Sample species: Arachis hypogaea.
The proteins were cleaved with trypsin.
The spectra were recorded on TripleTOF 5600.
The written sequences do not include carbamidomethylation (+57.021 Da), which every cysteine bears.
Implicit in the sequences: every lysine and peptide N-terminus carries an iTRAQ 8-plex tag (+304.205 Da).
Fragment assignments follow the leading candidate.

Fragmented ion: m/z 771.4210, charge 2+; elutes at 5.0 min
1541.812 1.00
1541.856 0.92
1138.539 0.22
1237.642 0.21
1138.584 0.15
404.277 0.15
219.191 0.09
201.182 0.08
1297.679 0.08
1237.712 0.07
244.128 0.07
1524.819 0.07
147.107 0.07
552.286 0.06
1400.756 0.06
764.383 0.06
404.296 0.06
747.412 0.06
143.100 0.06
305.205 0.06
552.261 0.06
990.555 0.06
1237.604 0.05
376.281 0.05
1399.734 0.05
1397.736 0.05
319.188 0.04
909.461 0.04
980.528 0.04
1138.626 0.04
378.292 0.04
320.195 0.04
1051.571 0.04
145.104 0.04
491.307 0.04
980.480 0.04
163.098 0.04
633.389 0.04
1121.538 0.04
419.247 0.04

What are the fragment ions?
prec (1541.812), y11 (1138.539), b1 (404.277), y2 (244.128), y5 (552.286), b5 (747.412), b7 (990.555), a1 (376.281), y8 (909.461), b2 (491.307), y9 (980.480), b4 (633.389), y11-NH3 (1121.538)

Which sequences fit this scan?
VSAANSRPPNPQ
Confidence: 99%